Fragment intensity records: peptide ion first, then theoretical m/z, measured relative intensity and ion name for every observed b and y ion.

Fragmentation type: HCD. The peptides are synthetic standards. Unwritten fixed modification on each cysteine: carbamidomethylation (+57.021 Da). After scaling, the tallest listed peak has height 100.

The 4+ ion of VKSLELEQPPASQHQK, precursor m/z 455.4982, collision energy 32
(147.1128 | 9) y1
(206.6188 | 1) y3 2+
(228.1707 | 6) b2
(265.8084 | 1) y7 3+
(275.1714 | 8) y2
(279.1683 | 1) b5 2+
(298.1594 | 8) y8 3+
(314.1641 | 1) y5 2+
(315.2027 | 3) b3
(335.7103 | 2) b6 2+
(349.6826 | 2) y6 2+
(398.2090 | 47) y7 2+
(400.2316 | 3) b7 2+
(412.2303 | 10) y3
(428.2867 | 3) b4
(446.7354 | 100) y8 2+
(540.2889 | 4) y4
(557.3293 | 15) b5
(627.3209 | 14) y5
(670.4134 | 11) b6
(698.3580 | 14) y6
(795.4108 | 35) y7
(796.4073 | 15) y14 2+
(799.4560 | 6) b7
(892.4636 | 12) y8
(927.5146 | 1) b8

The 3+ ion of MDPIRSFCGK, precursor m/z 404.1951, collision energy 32
(147.1128 | 30) y1
(204.1343 | 26) y2
(247.0747 | 15) b2
(364.1649 | 11) y3
(377.6869 | 3) y6 2+
(434.2289 | 12) y7 2+
(482.7553 | 100) y8 2+
(511.2333 | 2) y4
(540.2687 | 15) y9 2+
(598.2654 | 4) y5
(754.3665 | 8) y6
(867.4506 | 7) y7

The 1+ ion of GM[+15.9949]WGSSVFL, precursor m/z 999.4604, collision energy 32
(205.0641 | 100) b2
(279.1703 | 61) y2
(391.1435 | 44) b3
(448.1649 | 60) b4
(622.2290 | 13) b6
(721.2974 | 15) b7

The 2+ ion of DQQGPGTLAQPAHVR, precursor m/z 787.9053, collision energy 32
(175.1190 | 14) y1
(244.0928 | 36) b2
(274.1874 | 12) y2
(372.1514 | 13) b3
(411.2463 | 13) y3
(429.1729 | 14) b4
(446.2616 | 1) y8 2+
(482.2834 | 4) y4
(496.7854 | 2) y9 2+
(525.2961 | 1) y10 2+
(526.2256 | 1) b5
(573.8226 | 31) y11 2+
(579.3362 | 100) y5
(583.2471 | 2) b6
(602.3333 | 25) y12 2+
(651.3153 | 1) b13 2+
(684.2947 | 4) b7
(707.3947 | 34) y6
(730.3918 | 4) y14 2+
(778.4318 | 56) y7
(797.3788 | 3) b8
(868.4159 | 3) b9
(891.5159 | 37) y8
(992.5636 | 14) y9
(996.4745 | 3) b10
(1049.5851 | 10) y10
(1146.6378 | 53) y11
(1203.6593 | 56) y12
(1301.6233 | 2) b13
(1331.7179 | 8) y13
(1400.6917 | 1) b14

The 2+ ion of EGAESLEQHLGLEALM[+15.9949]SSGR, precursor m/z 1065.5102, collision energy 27
(175.1190 | 24) y1
(406.2045 | 26) y4
(737.3610 | 31) y7
(772.3803 | 24) y14 2+
(866.4036 | 48) y8
(872.4384 | 54) y16 2+
(981.4272 | 55) b9
(1000.9890 | 23) y19 2+
(1036.5092 | 100) y10
(1094.5112 | 63) b10
(1149.5933 | 53) y11
(1264.6168 | 20) b12
(1286.6521 | 41) y12
(1464.6965 | 22) b14
(1543.7533 | 19) y14

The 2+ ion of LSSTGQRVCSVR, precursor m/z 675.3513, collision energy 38
(175.1190 | 100) y1
(201.1234 | 24) b2
(274.1874 | 7) y2
(361.2194 | 12) y3
(521.2501 | 28) y4
(575.2933 | 9) y10 2+
(618.8093 | 10) y11 2+
(620.3185 | 32) y5
(961.4996 | 10) y8
(1076.5153 | 10) b10
(1175.5837 | 8) b11

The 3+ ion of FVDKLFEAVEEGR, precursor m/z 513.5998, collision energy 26
(175.1190 | 2) y1
(232.1404 | 16) y2
(245.6164 | 1) y4 2+
(247.1441 | 16) b2
(295.1506 | 11) y5 2+
(330.6692 | 2) y6 2+
(361.1830 | 28) y3
(362.1711 | 4) b3
(440.2342 | 6) b7 2+
(468.7247 | 1) y8 2+
(475.7527 | 9) b8 2+
(490.2256 | 100) y4
(525.2869 | 1) b9 2+
(589.2940 | 44) y5
(589.8082 | 4) b10 2+
(603.3501 | 7) b5
(646.8277 | 52) y11 2+
(660.3311 | 35) y6
(696.3619 | 16) y12 2+
(750.4185 | 7) b6
(789.3737 | 12) y7
(879.4611 | 14) b7
(936.4421 | 14) y8
(950.4982 | 34) b8
(1049.5262 | 9) y9

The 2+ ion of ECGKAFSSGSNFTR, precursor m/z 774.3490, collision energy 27
(175.1190 | 10) y1
(276.1666 | 8) y2
(290.0805 | 21) b2
(347.1020 | 9) b3
(475.1969 | 12) b4
(546.2341 | 29) b5
(601.3016 | 10) y11 2+
(624.3100 | 6) y5
(629.8124 | 30) y12 2+
(681.3315 | 20) y6
(693.3025 | 16) b6
(709.8277 | 36) y13 2+
(768.3635 | 30) y7
(855.3955 | 66) y8
(1002.4639 | 79) y9
(1073.5011 | 100) y10
(1258.6174 | 14) y12

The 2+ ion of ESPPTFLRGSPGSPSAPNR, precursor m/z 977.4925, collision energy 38
(175.1190 | 96) y1
(217.0819 | 21) b2
(386.2146 | 58) y3
(457.2518 | 31) y4
(544.2838 | 24) y5
(641.3365 | 58) y6
(721.8786 | 32) y14 2+
(869.4552 | 33) y17 2+
(882.4428 | 86) y9
(912.9712 | 98) y18 2+
(969.4749 | 66) y10
(1026.4963 | 100) y11